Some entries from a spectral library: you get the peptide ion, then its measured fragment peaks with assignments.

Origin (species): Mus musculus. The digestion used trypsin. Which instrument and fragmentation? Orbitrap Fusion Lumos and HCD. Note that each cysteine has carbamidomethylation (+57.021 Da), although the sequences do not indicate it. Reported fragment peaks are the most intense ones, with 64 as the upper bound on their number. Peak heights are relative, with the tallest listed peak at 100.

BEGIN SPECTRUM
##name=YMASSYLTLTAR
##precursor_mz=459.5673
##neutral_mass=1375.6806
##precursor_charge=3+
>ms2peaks
(136.075, 100) Imm-Y
(219.113, 95)
(656.409, 88) y6-18
(267.116, 61) a2
(819.472, 46) y7-18
(906.504, 38) y8-18
(360.165, 35)
(993.536, 26) y9-18
(410.240, 19) y7-18^2
(347.203, 17) y3
(173.547, 17)
(223.107, 16) internal SY-28
(444.750, 15)
(453.756, 14) y8-18^2
(228.098, 14)
(328.708, 14) y6-18^2
(561.335, 12) y5
(175.090, 11) internal MA-28
(295.111, 11) b2
(497.272, 10) y9-18^2
(571.319, 10)
(159.076, 9) internal AS
(203.084, 8) internal MA
(175.119, 8) y1
(131.081, 7) internal AS-28
(1064.574, 7) y10-18
(320.133, 7)
(543.326, 6) y5-18
(272.166, 5) y5-18^2
(674.419, 5) y6
(174.091, 5)
(147.044, 4)
(175.071, 4) internal SS
(147.076, 4) internal SS-28
(159.065, 4)
(488.266, 3)
(888.494, 3)
(532.791, 3) y10-18^2
(251.102, 3) internal SY
(290.117, 3) internal MAS
(130.068, 3)
(187.144, 3)
(363.166, 3)
(210.087, 3)
(202.107, 3)
(479.760, 3)
(381.177, 2)
(129.066, 2)
(246.156, 2) y2
(367.694, 2)
(269.111, 2)
(366.147, 2) b3
(164.070, 2)
(129.102, 2)
(479.262, 2)
(391.161, 2)
(690.382, 2)
(819.384, 2)
(523.786, 2)
(200.139, 2)
(500.284, 2)
(158.092, 2) y1-17
(239.095, 2)
(247.107, 2)
END SPECTRUM
Reliability: secure

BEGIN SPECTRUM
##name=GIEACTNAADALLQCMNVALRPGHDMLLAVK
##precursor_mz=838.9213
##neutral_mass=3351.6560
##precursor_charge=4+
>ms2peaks
(173.551, 100)
(1027.028, 90) y18^2
(963.500, 69) y17^2 iso1
(1083.570, 56) y19^2
(962.998, 51) y17^2
(986.553, 46)
(171.112, 41) b2
(1269.163, 38) y23^2 iso1
(1233.645, 37) y22^2 iso1
(1018.503, 33) y28^3
(1057.577, 32)
(817.465, 29) y15^2
(1030.031, 28)
(882.985, 26) y16^2
(300.155, 25) b3
(1140.615, 25) y20^2 iso1
(242.149, 23)
(1080.572, 22) y10
(741.450, 21)
(893.966, 21)
(1201.602, 20)
(1130.606, 19)
(1175.623, 19) y21^2
(950.513, 18)
(201.123, 17)
(1034.505, 17)
(1233.141, 17) y22^2
(1268.662, 17) y23^2
(1010.496, 16)
(1304.177, 16) y24^2
(850.451, 16)
(1105.555, 15)
(1140.108, 15) y20^2
(186.123, 15)
(710.908, 15) y13^2
(980.507, 15)
(948.528, 14)
(988.018, 14)
(1074.451, 14) b11
(371.193, 13) b4
(213.160, 13)
(493.778, 12)
(227.175, 12)
(1079.568, 12)
(509.741, 12)
(428.250, 12)
(1009.476, 12)
(1007.052, 12)
(509.239, 11)
(1137.583, 11)
(795.329, 11)
(1350.696, 11)
(159.092, 11)
(456.245, 11)
(175.118, 11)
(173.542, 11)
(943.983, 10)
(1411.721, 10) y26^2
(924.764, 10)
(672.872, 10)
(817.348, 10) b8
(1205.639, 10)
(1017.480, 9)
(760.438, 9) y14^2
END SPECTRUM
Reliability: secure

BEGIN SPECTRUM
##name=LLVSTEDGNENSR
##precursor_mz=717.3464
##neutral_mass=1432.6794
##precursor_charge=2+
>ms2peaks
(1108.449, 100) y10
(227.175, 72) b2
(199.180, 49) a2
(1207.517, 48) y11
(173.550, 44)
(1021.419, 35) y9
(920.369, 33) y8
(791.326, 32) y7
(654.296, 26)
(676.301, 24) y6
(994.458, 11)
(326.243, 11) b3
(1072.431, 9)
(778.386, 8)
(129.102, 7)
(544.285, 7)
(1090.432, 6) y10-18
(175.119, 6) y1
(530.211, 6)
(457.252, 6)
(187.107, 6) internal VS
(663.807, 5)
(586.255, 5)
(185.165, 5)
(314.135, 5)
(296.124, 5)
(707.795, 5)
(502.708, 5) y9-18^2 iso1
(894.416, 5)
(502.206, 4) y9-18^2
(371.157, 4)
(376.194, 4) y3
(554.726, 4) y10^2
(604.261, 4) y11^2
(987.025, 4)
(861.840, 4)
(521.953, 4)
(281.223, 4)
(1404.606, 4)
(619.280, 4) y5
(1391.811, 4)
(191.278, 4)
(454.340, 3)
(401.240, 3) internal LVST
(262.151, 3) y2
(337.815, 3)
(152.509, 3)
(211.083, 3)
(226.009, 3)
(172.138, 3)
(170.313, 3)
(125.646, 3)
(176.867, 3)
(124.422, 2)
(136.480, 2)
END SPECTRUM
Reliability: secure

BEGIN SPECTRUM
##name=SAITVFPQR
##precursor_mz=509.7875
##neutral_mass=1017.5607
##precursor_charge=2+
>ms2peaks
(747.414, 100) y6
(547.298, 62) y4
(646.366, 47) y5
(244.165, 39) a3
(159.092, 31)
(400.230, 29) y3
(573.324, 26)
(759.402, 25)
(173.128, 23) internal TV-28
(173.551, 18)
(860.497, 16) y7
(129.102, 15)
(355.197, 15) b4-18
(215.139, 14) internal IT
(159.076, 14) b2
(136.076, 14)
(233.095, 13)
(197.128, 13) internal IT-18
(185.092, 12)
(187.144, 11) internal IT-28
(167.081, 11)
(175.119, 10) y1
(147.113, 10)
(371.692, 10)
(131.081, 9) a2
(272.160, 9) b3
(201.123, 9) internal TV
(472.276, 9) b5
(143.118, 8)
(454.266, 8) b5-18
(343.234, 8)
(296.197, 7)
(383.203, 7) y3-17
(373.208, 7) b4
(632.336, 6)
(130.065, 6)
(312.191, 6)
(216.098, 5)
(672.382, 5)
(249.160, 5)
(120.081, 5) Imm-F
(417.177, 5)
(215.085, 5)
(226.155, 5)
(811.428, 5)
(512.194, 5)
(760.425, 5)
(187.086, 4)
(629.320, 4)
(565.810, 4)
(110.071, 4)
(341.182, 4)
(567.361, 4)
(545.303, 4)
(530.272, 4) y4-17
(227.139, 4)
(173.542, 4)
(785.407, 4)
(102.055, 4)
(130.086, 4)
(157.133, 4)
(104.053, 3)
(615.345, 3)
(323.171, 3)
END SPECTRUM
Reliability: secure

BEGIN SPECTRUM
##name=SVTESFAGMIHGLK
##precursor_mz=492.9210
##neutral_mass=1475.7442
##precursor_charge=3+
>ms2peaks
(159.113, 100) y3^2
(826.460, 39) y8
(755.423, 38) y7
(1060.561, 31) y10
(203.103, 27) internal TE-28
(231.097, 25) internal TE
(187.108, 19) b2
(454.277, 17) y4
(207.113, 13) internal SF-28
(973.529, 13) y9
(317.218, 10) y3
(318.129, 10) internal TES
(567.362, 9) y5
(300.119, 8) internal TES-18
(235.108, 7) internal SF
(814.900, 7)
(530.784, 6) y10^2
(173.547, 6)
(413.734, 6) y8^2
(147.113, 5) y1
(741.365, 5)
(698.402, 5) y6
(140.071, 4)
(645.830, 4) y12^2
(447.187, 4)
(185.092, 4)
(609.318, 4)
(487.267, 4) y9^2
(185.165, 3)
(308.172, 3) internal IHG
(680.355, 3)
(914.456, 3)
(168.065, 3)
(586.300, 3) y11-18^2
(346.140, 2)
(378.215, 2) y7^2
(288.155, 2) b3
(744.348, 2)
(213.087, 2) internal TE-18
(436.267, 2) y4-18
(195.088, 2) internal HG
(130.086, 2) y1-17
(419.193, 2)
(496.234, 2)
(439.212, 2) internal GMIH
(801.370, 2)
(129.102, 2) y1-18
(567.272, 2)
(510.249, 2)
(543.603, 2)
(270.145, 2) b3-18
(260.197, 2) y2
(518.224, 2)
(306.145, 2) internal SFA
(636.824, 2) y12-18^2
(326.182, 2)
(595.306, 2) y11^2
(199.071, 1) internal ES-18
(683.852, 1)
(761.346, 1) b8-18
(437.203, 1)
(521.778, 1) y10-18^2
(1042.553, 1) y10-18
(217.082, 1) internal ES
END SPECTRUM
Reliability: secure